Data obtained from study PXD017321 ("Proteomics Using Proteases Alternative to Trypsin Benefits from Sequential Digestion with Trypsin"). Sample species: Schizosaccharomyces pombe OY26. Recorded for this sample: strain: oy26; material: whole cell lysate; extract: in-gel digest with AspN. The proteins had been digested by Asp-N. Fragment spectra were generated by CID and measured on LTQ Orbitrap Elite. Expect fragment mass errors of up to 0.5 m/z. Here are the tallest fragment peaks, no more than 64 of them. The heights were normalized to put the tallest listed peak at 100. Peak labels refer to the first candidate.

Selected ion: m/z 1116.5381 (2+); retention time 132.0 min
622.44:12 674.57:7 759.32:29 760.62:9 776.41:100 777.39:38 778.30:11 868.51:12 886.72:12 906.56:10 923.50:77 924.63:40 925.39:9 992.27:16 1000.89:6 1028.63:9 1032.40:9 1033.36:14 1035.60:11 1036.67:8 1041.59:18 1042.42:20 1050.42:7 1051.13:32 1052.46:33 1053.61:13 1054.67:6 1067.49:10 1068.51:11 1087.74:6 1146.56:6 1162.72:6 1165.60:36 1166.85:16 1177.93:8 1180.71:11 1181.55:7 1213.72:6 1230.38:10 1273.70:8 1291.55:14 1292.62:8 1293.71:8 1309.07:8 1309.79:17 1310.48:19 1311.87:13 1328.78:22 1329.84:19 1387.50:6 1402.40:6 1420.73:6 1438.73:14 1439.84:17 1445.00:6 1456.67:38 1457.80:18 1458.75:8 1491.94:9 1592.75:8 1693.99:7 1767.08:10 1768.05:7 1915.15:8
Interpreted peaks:
y(7)	776.41
y(8)	923.50
y(9)	1052.46
y(10)	1165.60
y(11)	1328.78
y(14)	1693.99
b(8)	1067.49
b(9)	1180.71
b(11)	1456.67
y(7)-17	759.32
b(10)-18	1291.55
b(11)-18	1438.73
y(5) or b(5)-18	622.44
y(7) 13C	777.39
y(8) 13C	924.63
y(9) 13C	1053.61
b(9) 13C	1181.55
y(11) 13C	1329.84
b(11) 13C	1457.80
Possible sequences: {"DLFYTTYYLEFPGRFSVN": "99%"}
Chemical formula: C108H146N22O30
Calculated monoisotopic mass: 2231.0575 Da
Share of listed intensity explained: 54%
Bonds covered: 6 of 17
Neutral mass: 2231.062 Da